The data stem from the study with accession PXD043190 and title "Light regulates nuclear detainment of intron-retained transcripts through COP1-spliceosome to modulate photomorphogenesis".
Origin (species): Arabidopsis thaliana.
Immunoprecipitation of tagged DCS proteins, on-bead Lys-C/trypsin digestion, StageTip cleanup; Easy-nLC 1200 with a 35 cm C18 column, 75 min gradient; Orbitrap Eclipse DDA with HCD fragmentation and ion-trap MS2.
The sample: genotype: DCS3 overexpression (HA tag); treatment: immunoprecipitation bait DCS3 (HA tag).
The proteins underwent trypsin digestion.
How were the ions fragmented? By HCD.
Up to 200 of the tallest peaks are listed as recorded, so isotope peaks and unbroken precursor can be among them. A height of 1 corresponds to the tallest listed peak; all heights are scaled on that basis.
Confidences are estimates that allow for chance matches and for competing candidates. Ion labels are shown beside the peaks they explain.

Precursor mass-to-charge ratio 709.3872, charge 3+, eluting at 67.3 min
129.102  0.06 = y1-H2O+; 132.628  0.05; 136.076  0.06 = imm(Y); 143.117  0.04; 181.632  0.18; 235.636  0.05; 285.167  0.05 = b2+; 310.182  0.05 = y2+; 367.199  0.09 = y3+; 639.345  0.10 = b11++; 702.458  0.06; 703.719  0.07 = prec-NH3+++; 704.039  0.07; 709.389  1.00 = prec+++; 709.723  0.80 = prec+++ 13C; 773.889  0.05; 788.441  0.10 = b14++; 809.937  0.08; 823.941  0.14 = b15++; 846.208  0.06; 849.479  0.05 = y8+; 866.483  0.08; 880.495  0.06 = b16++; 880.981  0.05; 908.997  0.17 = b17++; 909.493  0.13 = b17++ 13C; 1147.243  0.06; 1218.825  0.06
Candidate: QRPYPPGRPIDVAQAIGYK (high, 90%)
Chemical formula: C97H152N28O26; Monoisotopic mass: 2125.1433 Da; Precursor error: -1.6 ppm